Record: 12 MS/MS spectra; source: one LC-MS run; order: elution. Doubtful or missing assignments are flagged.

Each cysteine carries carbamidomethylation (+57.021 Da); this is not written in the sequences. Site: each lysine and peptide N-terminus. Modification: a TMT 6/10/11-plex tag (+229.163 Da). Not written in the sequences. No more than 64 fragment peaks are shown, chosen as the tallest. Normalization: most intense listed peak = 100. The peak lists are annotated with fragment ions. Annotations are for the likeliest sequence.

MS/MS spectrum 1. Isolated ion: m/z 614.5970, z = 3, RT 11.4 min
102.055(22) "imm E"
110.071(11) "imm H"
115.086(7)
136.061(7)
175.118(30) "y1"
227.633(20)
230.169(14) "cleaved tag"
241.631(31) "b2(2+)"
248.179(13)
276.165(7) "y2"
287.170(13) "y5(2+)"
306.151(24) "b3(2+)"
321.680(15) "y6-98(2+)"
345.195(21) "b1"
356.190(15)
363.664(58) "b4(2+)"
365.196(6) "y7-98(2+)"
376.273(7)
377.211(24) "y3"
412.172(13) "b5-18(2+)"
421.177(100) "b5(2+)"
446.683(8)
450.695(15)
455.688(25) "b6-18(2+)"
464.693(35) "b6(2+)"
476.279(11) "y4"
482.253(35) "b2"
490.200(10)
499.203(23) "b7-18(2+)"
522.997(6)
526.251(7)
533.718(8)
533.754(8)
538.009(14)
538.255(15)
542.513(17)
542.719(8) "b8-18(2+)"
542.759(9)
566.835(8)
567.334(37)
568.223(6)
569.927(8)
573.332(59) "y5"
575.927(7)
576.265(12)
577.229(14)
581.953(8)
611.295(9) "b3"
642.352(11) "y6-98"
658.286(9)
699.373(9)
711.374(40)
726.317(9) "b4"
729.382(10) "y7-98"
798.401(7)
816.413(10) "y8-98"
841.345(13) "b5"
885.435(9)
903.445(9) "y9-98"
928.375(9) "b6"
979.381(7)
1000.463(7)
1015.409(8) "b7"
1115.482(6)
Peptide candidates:
- DHEDDSSSS[+79.9663]PVTTR (95%)
- DHEDDSSS[+79.9663]SPVTTR (5%)
Molecular formula: C67[13C]4H114N20[15N]O34P | Precursor error: +0.7 ppm | Protein match: Cotranscriptional regulator ARB2A homolog (arb2a, Q7T297) | Species: Danio rerio | Neutral mass: 1840.769 Da

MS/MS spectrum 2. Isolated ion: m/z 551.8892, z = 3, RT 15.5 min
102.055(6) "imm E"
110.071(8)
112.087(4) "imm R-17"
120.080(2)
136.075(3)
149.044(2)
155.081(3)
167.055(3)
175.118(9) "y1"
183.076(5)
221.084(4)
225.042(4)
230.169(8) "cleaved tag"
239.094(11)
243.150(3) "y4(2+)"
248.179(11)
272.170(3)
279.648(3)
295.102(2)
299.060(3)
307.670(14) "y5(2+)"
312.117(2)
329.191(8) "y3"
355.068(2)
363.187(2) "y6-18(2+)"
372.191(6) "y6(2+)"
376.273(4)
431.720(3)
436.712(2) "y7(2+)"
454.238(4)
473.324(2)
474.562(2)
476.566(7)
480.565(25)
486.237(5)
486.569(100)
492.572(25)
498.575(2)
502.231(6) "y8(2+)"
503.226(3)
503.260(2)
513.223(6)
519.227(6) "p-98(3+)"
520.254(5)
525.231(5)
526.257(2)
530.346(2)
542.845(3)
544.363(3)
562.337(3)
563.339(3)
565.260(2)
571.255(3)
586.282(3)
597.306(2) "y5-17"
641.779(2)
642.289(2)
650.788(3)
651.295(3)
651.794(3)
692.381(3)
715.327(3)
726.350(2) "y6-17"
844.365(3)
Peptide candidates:
- S[+79.9663]SS[+79.9663]MEEERPGR (40%)
- S[+79.9663]S[+79.9663]SMEEERPGR (30%)
- SS[+79.9663]S[+79.9663]MEEERPGR (30%)
Protein match: Protein ITPRID2 isoform X1 (itprid2, A0AC58GHL7) | Species: Danio rerio | Neutral mass: 1652.646 Da

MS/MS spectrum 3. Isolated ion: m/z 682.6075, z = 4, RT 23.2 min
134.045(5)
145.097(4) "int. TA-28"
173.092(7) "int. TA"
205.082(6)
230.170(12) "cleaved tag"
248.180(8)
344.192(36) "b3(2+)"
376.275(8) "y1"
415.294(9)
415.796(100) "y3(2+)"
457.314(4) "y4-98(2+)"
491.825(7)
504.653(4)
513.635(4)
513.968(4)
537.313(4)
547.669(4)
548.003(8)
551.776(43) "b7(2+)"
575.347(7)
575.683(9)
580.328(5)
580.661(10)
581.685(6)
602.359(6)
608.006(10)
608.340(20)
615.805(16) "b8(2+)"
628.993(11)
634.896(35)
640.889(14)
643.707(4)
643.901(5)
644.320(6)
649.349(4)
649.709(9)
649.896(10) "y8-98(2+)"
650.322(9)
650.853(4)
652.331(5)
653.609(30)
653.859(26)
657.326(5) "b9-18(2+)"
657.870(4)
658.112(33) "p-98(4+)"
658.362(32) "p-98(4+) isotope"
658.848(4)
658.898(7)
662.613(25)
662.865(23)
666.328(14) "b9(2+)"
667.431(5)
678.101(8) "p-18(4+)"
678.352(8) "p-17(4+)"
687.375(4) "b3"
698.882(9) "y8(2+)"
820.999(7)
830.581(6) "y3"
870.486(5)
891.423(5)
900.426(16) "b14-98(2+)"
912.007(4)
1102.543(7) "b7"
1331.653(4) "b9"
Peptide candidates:
- RWDQTADQTPSNST[+79.9663]PKK (85%)
Molecular formula: C106[13C]12H191N29[15N]3O39P | Precursor error: +0.4 ppm | Protein match: Splicing factor 3B subunit 1 (sf3b1, F1QQZ1) | Species: Danio rerio | Neutral mass: 2726.401 Da

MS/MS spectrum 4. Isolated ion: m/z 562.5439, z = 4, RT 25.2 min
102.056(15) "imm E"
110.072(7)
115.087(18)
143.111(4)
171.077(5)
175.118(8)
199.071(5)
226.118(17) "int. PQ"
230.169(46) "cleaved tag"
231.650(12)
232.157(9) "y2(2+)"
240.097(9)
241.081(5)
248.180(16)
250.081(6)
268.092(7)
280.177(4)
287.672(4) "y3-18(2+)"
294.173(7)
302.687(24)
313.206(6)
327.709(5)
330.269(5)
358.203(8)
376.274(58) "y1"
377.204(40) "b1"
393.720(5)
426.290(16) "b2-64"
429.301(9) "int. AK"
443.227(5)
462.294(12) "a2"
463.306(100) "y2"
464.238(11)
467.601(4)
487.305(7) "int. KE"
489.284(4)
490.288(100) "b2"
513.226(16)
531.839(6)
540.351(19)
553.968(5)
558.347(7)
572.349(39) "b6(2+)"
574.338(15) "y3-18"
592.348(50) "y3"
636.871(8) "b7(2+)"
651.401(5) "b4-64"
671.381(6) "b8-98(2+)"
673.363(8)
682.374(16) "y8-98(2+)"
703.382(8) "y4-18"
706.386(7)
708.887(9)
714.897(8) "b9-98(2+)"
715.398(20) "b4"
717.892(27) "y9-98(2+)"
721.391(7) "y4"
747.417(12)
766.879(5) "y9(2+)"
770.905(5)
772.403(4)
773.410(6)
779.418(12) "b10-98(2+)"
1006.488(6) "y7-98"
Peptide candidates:
- M[+15.9949]LPQAKES[+79.9663]SEESK (85%)
- M[+15.9949]LPQAKESS[+79.9663]EESK (15%)
Molecular formula: C84[13C]12H163N19[15N]3O34PS | Precursor error: -0.4 ppm | Protein match: Kininogen-1 isoform X1 (kng1, A0A8M2BIB3) | Species: Danio rerio | Neutral mass: 2246.146 Da

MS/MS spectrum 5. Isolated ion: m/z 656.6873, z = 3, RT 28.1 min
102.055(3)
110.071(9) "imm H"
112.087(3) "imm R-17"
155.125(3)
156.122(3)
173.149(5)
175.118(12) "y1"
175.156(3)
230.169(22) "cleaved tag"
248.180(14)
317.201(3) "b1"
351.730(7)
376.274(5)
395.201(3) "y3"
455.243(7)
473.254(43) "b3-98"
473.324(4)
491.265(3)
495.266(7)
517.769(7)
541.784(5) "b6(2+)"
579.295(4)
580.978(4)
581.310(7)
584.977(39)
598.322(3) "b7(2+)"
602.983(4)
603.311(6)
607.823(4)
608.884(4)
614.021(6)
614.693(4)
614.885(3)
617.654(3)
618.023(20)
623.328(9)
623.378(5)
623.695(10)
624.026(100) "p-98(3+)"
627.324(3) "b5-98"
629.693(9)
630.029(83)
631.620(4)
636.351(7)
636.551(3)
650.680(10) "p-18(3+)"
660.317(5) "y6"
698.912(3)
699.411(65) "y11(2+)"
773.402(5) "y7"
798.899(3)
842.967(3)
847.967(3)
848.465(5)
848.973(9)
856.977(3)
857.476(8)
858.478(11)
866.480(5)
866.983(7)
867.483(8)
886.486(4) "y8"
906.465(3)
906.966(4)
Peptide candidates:
- SSS[+79.9663]PGKLLGHAYGR (90%)
- SS[+79.9663]SPGKLLGHAYGR (5%)
Molecular formula: C78[13C]8H141N22[15N]2O26P | Precursor error: +0.3 ppm | Protein match: CLIP-associating protein 1a isoform X1 (clasp1a, A0AB32TUP5) | Species: Danio rerio | Neutral mass: 1967.040 Da

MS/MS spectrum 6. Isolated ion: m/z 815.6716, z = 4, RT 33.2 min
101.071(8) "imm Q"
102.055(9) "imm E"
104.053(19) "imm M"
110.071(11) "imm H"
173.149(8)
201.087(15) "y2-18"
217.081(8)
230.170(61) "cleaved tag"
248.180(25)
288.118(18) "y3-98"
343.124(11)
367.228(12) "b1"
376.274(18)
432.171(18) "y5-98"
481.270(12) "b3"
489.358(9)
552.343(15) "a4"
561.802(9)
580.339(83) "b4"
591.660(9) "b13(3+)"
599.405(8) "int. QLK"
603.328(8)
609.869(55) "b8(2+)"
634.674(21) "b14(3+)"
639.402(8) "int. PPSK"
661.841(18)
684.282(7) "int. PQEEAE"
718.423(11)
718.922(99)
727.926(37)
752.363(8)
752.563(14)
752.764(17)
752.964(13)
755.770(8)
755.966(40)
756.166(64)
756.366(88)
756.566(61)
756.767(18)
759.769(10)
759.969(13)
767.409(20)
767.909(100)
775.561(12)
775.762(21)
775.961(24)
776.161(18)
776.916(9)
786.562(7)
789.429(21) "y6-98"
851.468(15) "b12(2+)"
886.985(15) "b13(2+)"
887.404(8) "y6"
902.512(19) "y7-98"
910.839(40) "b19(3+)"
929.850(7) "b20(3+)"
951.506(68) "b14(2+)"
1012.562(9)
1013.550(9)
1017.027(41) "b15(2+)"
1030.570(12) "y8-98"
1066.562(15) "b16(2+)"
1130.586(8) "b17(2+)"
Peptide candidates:
- HGGVPPSKPQEEAEMVQLKGSS[+79.9663]EA (80%)
- HGGVPPSKPQEEAEMVQLKGS[+79.9663]SEA (20%)
Protein match: Glucose transporter 2 (slc2a2, Q102R8) | Species: Danio rerio | Neutral mass: 3258.657 Da

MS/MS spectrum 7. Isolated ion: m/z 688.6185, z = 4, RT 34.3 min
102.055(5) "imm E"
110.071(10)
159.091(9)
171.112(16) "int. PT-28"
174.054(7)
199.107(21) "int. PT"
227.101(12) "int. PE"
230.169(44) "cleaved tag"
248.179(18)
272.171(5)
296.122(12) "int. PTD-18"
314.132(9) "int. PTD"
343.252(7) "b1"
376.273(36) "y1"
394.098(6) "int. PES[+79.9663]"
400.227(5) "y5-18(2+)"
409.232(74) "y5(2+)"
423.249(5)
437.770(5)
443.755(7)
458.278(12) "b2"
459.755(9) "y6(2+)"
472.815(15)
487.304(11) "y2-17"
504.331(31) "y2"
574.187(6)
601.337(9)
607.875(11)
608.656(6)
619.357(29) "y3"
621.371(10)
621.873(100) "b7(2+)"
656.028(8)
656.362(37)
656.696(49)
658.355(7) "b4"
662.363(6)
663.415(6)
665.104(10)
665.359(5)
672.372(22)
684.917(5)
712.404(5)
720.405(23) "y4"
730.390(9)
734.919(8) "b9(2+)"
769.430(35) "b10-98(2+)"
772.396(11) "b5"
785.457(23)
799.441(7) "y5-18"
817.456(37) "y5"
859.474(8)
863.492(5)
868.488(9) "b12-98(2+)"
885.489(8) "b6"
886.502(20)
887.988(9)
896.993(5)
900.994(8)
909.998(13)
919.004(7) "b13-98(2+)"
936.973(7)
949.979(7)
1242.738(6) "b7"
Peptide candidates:
- LDAENIKPES[+79.9663]PTTPTDQK (98%)
Molecular formula: C108[13C]12H199N25[15N]3O42P | Precursor error: +3.7 ppm | Protein match: Eukaryotic translation initiation factor 4 gamma 1-like isoform X1 (eif4g1b, A0AC58HE06) | Species: Danio rerio | Neutral mass: 2750.445 Da

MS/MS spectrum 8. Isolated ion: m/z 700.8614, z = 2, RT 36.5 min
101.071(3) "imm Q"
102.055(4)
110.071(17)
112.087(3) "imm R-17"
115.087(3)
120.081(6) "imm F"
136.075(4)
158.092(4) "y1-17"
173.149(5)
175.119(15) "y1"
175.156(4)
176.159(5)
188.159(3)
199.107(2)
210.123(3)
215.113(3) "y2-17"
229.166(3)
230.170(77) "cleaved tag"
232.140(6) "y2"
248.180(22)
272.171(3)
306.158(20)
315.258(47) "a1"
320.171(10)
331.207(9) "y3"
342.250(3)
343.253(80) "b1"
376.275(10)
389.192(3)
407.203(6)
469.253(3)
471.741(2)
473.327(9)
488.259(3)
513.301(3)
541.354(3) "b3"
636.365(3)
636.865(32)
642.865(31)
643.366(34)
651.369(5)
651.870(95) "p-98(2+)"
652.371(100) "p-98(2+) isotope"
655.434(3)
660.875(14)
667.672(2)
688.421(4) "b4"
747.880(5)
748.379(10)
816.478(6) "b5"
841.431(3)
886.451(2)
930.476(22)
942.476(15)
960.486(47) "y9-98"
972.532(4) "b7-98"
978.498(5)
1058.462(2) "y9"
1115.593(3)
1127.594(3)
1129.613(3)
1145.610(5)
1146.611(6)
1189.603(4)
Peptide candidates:
- IPTFQSS[+79.9663]VGR (55%)
- IPTFQS[+79.9663]SVGR (45%)
Protein match: 5'-3' exonuclease PLD3 isoform X1 (pld7, E9QJQ5) | Species: Danio rerio | Neutral mass: 1399.708 Da

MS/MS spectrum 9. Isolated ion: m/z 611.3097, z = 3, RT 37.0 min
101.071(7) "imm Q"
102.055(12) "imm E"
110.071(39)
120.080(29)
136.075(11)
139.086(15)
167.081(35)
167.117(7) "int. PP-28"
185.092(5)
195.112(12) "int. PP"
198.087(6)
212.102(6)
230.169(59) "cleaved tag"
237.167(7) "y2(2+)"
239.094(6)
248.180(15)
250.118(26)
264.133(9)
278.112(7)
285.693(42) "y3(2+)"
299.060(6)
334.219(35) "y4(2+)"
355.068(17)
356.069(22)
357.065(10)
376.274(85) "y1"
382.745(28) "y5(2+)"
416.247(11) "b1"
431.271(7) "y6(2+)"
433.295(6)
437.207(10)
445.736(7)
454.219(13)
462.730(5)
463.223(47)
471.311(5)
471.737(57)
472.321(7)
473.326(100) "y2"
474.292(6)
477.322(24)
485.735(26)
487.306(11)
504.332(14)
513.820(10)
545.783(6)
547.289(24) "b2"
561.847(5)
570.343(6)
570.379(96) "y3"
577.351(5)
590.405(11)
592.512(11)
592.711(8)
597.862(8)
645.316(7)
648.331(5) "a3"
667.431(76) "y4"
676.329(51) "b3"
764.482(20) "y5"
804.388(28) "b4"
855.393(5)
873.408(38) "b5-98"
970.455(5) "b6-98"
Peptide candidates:
- WMEQS[+79.9663]PPPPPK (99%)
Molecular formula: C76[13C]8H129N16[15N]2O23PS | Precursor error: -4.0 ppm | Protein match: Protein CUSTOS (custos, A9C3N6) | Species: Danio rerio | Neutral mass: 1830.907 Da

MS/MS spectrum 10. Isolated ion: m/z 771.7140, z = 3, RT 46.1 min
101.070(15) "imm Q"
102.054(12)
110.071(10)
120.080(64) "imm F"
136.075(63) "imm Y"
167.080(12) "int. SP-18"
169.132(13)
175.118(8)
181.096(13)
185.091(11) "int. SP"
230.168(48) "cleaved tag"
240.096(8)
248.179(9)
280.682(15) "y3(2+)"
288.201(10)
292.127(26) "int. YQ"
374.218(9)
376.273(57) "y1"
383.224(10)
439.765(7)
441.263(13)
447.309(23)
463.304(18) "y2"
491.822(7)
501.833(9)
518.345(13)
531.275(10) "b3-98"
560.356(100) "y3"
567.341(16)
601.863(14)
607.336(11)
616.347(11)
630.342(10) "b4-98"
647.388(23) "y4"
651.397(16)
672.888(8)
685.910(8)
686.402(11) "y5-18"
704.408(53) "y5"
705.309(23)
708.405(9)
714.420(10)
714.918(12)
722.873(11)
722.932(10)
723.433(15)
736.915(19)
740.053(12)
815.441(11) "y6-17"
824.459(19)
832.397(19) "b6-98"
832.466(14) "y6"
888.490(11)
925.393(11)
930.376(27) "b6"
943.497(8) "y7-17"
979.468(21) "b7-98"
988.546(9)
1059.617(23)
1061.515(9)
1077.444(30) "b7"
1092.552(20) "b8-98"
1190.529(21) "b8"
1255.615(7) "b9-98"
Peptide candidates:
- TMS[+79.9663]VSDFIYQQGSPSK (65%)
- TMSVS[+79.9663]DFIYQQGSPSK (15%)
- T[+79.9663]MSVSDFIYQQGSPSK (15%)
Protein match: Erbin isoform X1 (erbin, A0A8M2B233) | Species: Danio rerio | Neutral mass: 2312.120 Da

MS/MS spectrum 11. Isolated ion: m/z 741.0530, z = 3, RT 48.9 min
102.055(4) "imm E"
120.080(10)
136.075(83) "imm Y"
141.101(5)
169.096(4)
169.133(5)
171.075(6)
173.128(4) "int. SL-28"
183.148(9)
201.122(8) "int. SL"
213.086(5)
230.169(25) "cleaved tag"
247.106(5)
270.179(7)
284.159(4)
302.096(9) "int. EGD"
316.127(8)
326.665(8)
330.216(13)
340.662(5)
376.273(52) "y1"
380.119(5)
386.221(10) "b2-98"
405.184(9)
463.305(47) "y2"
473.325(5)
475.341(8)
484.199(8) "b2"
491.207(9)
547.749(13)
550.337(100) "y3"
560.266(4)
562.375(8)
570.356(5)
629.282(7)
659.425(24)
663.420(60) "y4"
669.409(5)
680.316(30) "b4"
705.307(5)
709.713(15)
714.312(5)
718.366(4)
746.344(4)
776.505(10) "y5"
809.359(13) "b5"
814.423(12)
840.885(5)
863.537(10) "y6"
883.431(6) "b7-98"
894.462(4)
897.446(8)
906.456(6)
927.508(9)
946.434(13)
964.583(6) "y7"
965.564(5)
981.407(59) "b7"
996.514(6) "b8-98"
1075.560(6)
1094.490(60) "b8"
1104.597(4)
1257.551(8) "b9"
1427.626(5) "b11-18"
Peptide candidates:
- SS[+79.9663]PVEGDLYTSLLSSK (70%)
- S[+79.9663]SPVEGDLYTSLLSSK (25%)
Protein match: Reticulon (rtn1a, Q4G5V7) | Species: Danio rerio | Neutral mass: 2220.137 Da

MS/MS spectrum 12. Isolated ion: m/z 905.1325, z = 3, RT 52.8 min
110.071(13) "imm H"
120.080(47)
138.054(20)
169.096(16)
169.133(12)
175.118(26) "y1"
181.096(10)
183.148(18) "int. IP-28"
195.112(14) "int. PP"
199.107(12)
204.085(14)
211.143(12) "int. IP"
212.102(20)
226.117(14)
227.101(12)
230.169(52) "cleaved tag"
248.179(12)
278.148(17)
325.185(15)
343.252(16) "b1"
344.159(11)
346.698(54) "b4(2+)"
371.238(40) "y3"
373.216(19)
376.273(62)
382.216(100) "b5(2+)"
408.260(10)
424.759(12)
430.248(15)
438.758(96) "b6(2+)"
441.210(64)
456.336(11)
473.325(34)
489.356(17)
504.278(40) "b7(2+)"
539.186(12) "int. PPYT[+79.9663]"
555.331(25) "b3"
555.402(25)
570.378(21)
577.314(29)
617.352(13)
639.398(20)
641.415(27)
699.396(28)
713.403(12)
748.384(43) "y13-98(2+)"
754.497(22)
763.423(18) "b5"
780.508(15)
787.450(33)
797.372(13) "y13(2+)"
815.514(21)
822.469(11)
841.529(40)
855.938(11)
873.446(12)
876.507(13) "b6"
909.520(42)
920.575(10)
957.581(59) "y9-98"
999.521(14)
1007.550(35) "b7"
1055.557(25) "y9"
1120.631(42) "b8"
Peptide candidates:
- LPDHAIMIPPYT[+79.9663]PPPILS[+79.9663]PVR (85%)
- LPDHAIMIPPY[+79.9663]TPPPILS[+79.9663]PVR (15%)
Molecular formula: C118[13C]4H196N27[15N]O35P2S | Precursor error: +1.4 ppm | Protein match: Mitotic deacetylase associated SANT domain protein a isoform X1 (mideasa, A0AC58I4Q4) | Species: Danio rerio | Neutral mass: 2712.376 Da

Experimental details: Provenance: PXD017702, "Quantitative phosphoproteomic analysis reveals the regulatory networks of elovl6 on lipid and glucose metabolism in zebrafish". The sample originates from Danio rerio. Sample conditions: material: liver; extract: IMAC phosphopeptide enrichment; tmt mix: wild type and elovl6 knockout livers. Protease: trypsin. MS/MS on Q Exactive Plus, fragmentation by HCD.